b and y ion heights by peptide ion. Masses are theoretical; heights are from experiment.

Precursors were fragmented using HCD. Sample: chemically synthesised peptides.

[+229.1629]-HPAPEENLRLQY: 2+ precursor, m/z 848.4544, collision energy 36
(182.0812, 2) <y1>
(367.2291, 47) <b1>
(445.7321, 1) <b6++>
(464.2819, 3) <b2>
(502.7536, 2) <b7++>
(535.3190, 9) <b3>
(579.3250, 2) <y4>
(637.3462, 5) <b9++>
(692.4090, 2) <y5>
(761.4144, 2) <b5>
(806.4519, 8) <y6>
(890.4570, 6) <b6>
(935.4945, 8) <y7>
(1004.4999, 3) <b7>
(1064.5371, 3) <y8>
(1161.5898, 20) <y9>
(1232.6270, 7) <y10>
(1329.6797, 100) <y11>

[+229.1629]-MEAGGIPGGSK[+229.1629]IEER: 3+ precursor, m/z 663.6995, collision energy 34
(175.1190, 48) <y1>
(304.1616, 72) <y2>
(361.2107, 22) <b1>
(433.2041, 3) <y3>
(452.2767, 2) <y5++>
(490.2533, 25) <b2>
(495.7927, 2) <y6++>
(524.3034, 7) <y7++>
(546.2882, 3) <y4>
(561.2904, 10) <b3>
(601.3406, 100) <y9++>
(618.3119, 8) <b4>
(657.8826, 3) <y10++>
(675.3333, 72) <b5>
(686.3933, 3) <y11++>
(714.9041, 10) <y12++>
(722.4052, 8) <b11++>
(750.4226, 18) <y13++>
(778.9471, 5) <b12++>
(788.4174, 37) <b6>
(814.9439, 13) <y14++>
(843.4684, 33) <b13++>
(907.9897, 18) <b14++>
(1104.6211, 3) <y8>
(1201.6738, 18) <y9>

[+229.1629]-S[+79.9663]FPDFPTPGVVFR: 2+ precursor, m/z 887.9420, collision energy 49
(175.1190, 100) <y1>
(322.1874, 24) <y2>
(397.1686, 32) <b1>
(421.2558, 15) <y3>
(520.3242, 6) <y4>
(544.2370, 3) <b2>
(577.3456, 6) <y5>
(674.3984, 40) <y6>
(756.3167, 11) <b4>
(775.4461, 3) <y7>
(872.4988, 19) <y8>
(903.3851, 5) <b5>
(1019.5673, 40) <y9>
(1231.6470, 4) <y11>

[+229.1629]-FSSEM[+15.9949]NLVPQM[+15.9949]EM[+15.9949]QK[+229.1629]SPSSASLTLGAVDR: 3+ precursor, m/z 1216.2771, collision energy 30
(175.1190, 50) <y1>
(377.2386, 14) <b1>
(464.2707, 7) <b2>
(517.2729, 14) <y5>
(680.3453, 14) <b4>
(731.4046, 7) <y7>
(859.4859, 7) <y15++>
(941.4236, 14) <b6>
(997.0329, 14) <y17++>
(1054.5077, 29) <b7>
(1089.5898, 50) <y11>
(1153.5760, 100) <b8>
(1187.5782, 7) <b16++>
(1247.6276, 71) <y21++>
(1273.6747, 29) <y13>
(1360.7067, 14) <y14>

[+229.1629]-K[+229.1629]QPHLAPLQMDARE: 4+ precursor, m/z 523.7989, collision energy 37
(148.0604, 3) <y1>
(294.2177, 2) <b1++>
(304.1616, 2) <y2>
(317.2043, 13) <b4+++>
(354.8990, 8) <b5+++>
(358.2470, 19) <b2++>
(375.1987, 32) <y3>
(378.5780, 9) <b6+++>
(406.7733, 4) <b3++>
(475.3028, 100) <b4++>
(490.2256, 11) <y4>
(491.3098, 1) <b9+++>
(531.8448, 28) <b5++>
(567.3634, 38) <b6++>
(587.4281, 2) <b1>
(615.8898, 2) <b7++>
(621.2661, 13) <y5>
(672.4318, 4) <b8++>
(715.4867, 2) <b2>
(749.3246, 16) <y6>
(862.4088, 7) <y7>
(959.4615, 7) <y8>

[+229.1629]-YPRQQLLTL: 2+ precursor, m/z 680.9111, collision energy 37
(132.1019, 9) <y1>
(233.1496, 51) <y2>
(387.7266, 30) <b4++>
(393.2336, 70) <b1>
(451.7559, 45) <b5++>
(490.2863, 3) <b2>
(508.2979, 80) <b6++>
(564.8400, 100) <b7++>
(615.3638, 54) <b8++>
(646.3874, 9) <b3>
(774.4460, 5) <b4>
(871.5359, 3) <y7>
(902.5046, 9) <b5>
(968.5887, 65) <y8>
(1015.5886, 17) <b6>
(1128.6727, 11) <b7>

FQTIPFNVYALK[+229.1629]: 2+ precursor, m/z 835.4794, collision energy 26
(276.1343, 26) <b2>
(376.2757, 18) <y1>
(377.1819, 29) <b3>
(489.3598, 9) <y2>
(490.2660, 5) <b4>
(560.3969, 11) <y3>
(590.8500, 17) <y8++>
(647.3920, 4) <y9++>
(723.4603, 24) <y4>
(822.5287, 6) <y5>
(936.5716, 6) <y6>
(947.4985, 1) <b8>
(1083.6400, 3) <y7>
(1180.6927, 100) <y8>
(1293.7769, 3) <y9>
(1394.8245, 6) <y10>

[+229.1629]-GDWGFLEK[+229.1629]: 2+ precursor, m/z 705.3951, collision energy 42
(287.1917, 12) <b1>
(376.2757, 45) <y1>
(402.2186, 100) <b2>
(505.3183, 21) <y2>
(588.2979, 12) <b3>
(618.4024, 13) <y3>
(645.3194, 24) <b4>
(765.4708, 3) <y4>
(792.3878, 22) <b5>
(822.4922, 10) <y5>
(905.4719, 8) <b6>
(1008.5716, 9) <y6>
(1034.5144, 7) <b7>
(1123.5985, 1) <y7>

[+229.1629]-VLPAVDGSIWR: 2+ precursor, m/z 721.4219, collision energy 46
(175.1190, 52) <y1>
(329.2386, 100) <b1>
(361.1983, 13) <y2>
(442.3227, 44) <b2>
(474.2823, 4) <y3>
(539.3754, 4) <b3>
(561.3143, 3) <y4>
(610.4125, 26) <b4>
(618.3358, 73) <y5>
(709.4810, 5) <b5>
(733.3628, 6) <y6>
(824.5079, 5) <b6>
(832.4312, 3) <y7>
(881.5294, 3) <b7>
(903.4683, 4) <y8>
(968.5614, 3) <b8>
(1000.5211, 12) <y9>
(1113.6051, 3) <y10>

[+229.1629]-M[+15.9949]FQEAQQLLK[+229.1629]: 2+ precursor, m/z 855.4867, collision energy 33
(376.2757, 100) <y1>
(377.2056, 26) <b1>
(489.3598, 46) <y2>
(524.2740, 8) <b2>
(602.4438, 34) <y3>
(652.3326, 10) <b3>
(730.5024, 25) <y4>
(852.4123, 11) <b5>
(858.5610, 22) <y5>
(929.5981, 29) <y6>
(980.4709, 8) <b6>
(1058.6407, 16) <y7>
(1108.5294, 7) <b7>
(1186.6993, 9) <y8>
(1221.6135, 7) <b8>
(1333.7677, 13) <y9>

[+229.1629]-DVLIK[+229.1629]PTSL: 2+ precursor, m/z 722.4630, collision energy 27
(345.1971, 32) <b1>
(417.2344, 18) <y4>
(444.2656, 26) <b2>
(514.3494, 100) <b5++>
(557.3496, 25) <b3>
(613.3997, 24) <b7++>
(656.9156, 35) <b8++>
(670.4337, 22) <b4>
(774.4922, 29) <y5>
(887.5764, 13) <y6>
(1000.6604, 13) <y7>
(1027.6915, 11) <b5>
(1099.7288, 9) <y8>

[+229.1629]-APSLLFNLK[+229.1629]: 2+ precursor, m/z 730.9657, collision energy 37
(301.2073, 100) <b1>
(376.2757, 43) <y1>
(398.2601, 4) <b2>
(485.2921, 13) <b3>
(489.3598, 26) <y2>
(580.8657, 6) <y8++>
(598.3762, 26) <b4>
(603.4027, 34) <y3>
(711.4603, 27) <b5>
(750.4711, 45) <y4>
(858.5287, 13) <b6>
(863.5552, 24) <y5>
(972.5716, 19) <b7>
(976.6393, 8) <y6>
(1063.6713, 8) <y7>
(1085.6556, 9) <b8>
(1160.7241, 82) <y8>